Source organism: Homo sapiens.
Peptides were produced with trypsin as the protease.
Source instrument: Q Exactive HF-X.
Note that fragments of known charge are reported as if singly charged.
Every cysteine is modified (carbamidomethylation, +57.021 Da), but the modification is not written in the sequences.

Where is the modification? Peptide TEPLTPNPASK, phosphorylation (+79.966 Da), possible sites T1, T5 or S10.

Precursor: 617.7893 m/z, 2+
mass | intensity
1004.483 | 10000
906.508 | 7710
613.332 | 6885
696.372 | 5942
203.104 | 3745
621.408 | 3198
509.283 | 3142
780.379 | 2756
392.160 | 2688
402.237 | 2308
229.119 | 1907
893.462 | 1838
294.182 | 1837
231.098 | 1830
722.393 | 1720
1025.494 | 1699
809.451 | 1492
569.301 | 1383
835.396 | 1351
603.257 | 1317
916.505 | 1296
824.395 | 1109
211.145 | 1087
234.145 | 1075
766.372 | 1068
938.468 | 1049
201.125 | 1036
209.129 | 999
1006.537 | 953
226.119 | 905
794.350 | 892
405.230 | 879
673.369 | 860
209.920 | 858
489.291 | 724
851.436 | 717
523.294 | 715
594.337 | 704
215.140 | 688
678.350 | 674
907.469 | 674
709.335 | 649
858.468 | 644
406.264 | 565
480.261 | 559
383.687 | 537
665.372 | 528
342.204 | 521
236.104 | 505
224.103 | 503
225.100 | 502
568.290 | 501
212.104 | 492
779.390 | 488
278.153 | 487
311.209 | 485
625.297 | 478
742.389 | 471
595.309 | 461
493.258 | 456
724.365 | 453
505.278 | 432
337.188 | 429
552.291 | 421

The evidence from b2 at 231.098, y7 at 794.350 and y9 at 1004.483 fits T5 and not T1. ion(s): y2 at 234.145, y4 at 402.237 and y6 at 613.332 | fits: T5 | does not fit: S10. The position is T5, as in TEPLT[Phospho]PNPASK.

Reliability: 0.99
Marked peaks:
- a2, 203.104
- PL internal, 211.145
- PN internal, 212.104
- b2, 231.098
- y2, 234.145
- PLT[Phospho] internal, 392.160
- y4, 402.237
- y8-H3PO4^2, 405.230
- PLT[Phospho]PN internal, 603.257
- y6, 613.332
- y7-H3PO4, 696.372
- y7, 794.350
- y8-H3PO4, 809.451
- y9-H3PO4, 906.508
- y9, 1004.483